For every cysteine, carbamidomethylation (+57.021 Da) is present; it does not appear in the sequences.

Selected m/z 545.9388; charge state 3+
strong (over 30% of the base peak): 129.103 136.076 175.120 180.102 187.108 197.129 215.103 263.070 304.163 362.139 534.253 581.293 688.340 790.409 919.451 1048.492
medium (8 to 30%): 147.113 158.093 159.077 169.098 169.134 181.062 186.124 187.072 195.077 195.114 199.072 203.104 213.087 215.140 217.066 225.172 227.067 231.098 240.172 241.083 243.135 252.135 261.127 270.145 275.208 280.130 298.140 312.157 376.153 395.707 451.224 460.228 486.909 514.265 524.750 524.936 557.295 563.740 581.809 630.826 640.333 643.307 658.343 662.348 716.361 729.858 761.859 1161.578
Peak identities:
mz,ion
175.120,y1
304.163,y2
534.253,y4
662.348,y5
790.409,y7
395.707,y7²⁺
919.451,y8
460.228,y8²⁺
1048.492,y9
524.750,y9²⁺
1161.578,y10
581.293,y10²⁺
630.826,y11²⁺
688.340,y12²⁺
761.859,y13²⁺
261.127,b2
376.153,b3
158.093,y1-NH3
716.361,y6-NH3
451.224,y8-H2O²⁺
729.858,y13-CH4SO²⁺
197.129,b2-CH4SO
312.157,b3-CH4SO
362.139,internal-M[Oxidation]DV
Top candidate: IM[Oxidation]DVLEEGAKTEER
Estimated confidence: near certain
Modifications: oxidation on M2
Formula: C67H114N18O27S
Calculated monoisotopic mass: 1634.7822 Da
Protein: Uncharacterized protein (MGAL_10B024051, A0A8B6H8Q8)

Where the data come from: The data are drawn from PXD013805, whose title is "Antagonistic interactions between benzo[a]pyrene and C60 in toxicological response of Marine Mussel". The sample originates from Mytilus galloprovincialis. Sample conditions: material: digestive gland. Digestion was done with trypsin. MS instrument: LTQ Orbitrap Velos.